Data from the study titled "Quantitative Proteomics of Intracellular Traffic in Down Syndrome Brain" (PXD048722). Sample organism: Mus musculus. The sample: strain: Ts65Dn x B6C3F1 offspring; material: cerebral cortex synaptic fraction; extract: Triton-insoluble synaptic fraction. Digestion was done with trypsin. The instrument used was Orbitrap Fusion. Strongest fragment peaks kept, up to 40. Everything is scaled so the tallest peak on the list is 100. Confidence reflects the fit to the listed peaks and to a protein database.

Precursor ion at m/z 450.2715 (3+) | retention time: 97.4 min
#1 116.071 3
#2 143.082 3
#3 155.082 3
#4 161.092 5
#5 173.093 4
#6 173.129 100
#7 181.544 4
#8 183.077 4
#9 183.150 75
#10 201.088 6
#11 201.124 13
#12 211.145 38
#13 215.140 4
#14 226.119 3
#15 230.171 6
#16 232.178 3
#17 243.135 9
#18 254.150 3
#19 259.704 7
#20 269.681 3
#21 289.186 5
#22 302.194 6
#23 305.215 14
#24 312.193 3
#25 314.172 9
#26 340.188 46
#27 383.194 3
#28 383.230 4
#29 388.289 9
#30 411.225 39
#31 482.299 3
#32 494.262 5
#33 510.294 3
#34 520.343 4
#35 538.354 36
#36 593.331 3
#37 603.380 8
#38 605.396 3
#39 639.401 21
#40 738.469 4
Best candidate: TVPIEAVTSK[+304.2071]
Confidence: 65%
Annotation:
#1 116.071 3 (unassigned)
#2 143.082 3 (unassigned)
#3 155.082 3 (unassigned)
#4 161.092 5 (unassigned)
#5 173.093 4 (unassigned)
#6 173.129 100 (a2)
#7 181.544 4 (unassigned)
#8 183.077 4 (unassigned)
#9 183.150 75 (unassigned)
#10 201.088 6 (unassigned)
#11 201.124 13 (b2)
#12 211.145 38 (unassigned)
#13 215.140 4 (unassigned)
#14 226.119 3 (unassigned)
#15 230.171 6 (unassigned)
#16 232.178 3 (unassigned)
#17 243.135 9 (unassigned)
#18 254.150 3 (unassigned)
#19 259.704 7 (unassigned)
#20 269.681 3 (y2^2)
#21 289.186 5 (unassigned)
#22 302.194 6 (unassigned)
#23 305.215 14 (whole tag)
#24 312.193 3 (unassigned)
#25 314.172 9 (internal IEA)
#26 340.188 46 (internal PIE)
#27 383.194 3 (unassigned)
#28 383.230 4 (unassigned)
#29 388.289 9 (unassigned)
#30 411.225 39 (internal PIEA)
#31 482.299 3 (unassigned)
#32 494.262 5 (unassigned)
#33 510.294 3 (internal PIEAV)
#34 520.343 4 (y2-18)
#35 538.354 36 (y2)
#36 593.331 3 (b6-18)
#37 603.380 8 (unassigned)
#38 605.396 3 (unassigned)
#39 639.401 21 (y3)
#40 738.469 4 (y4)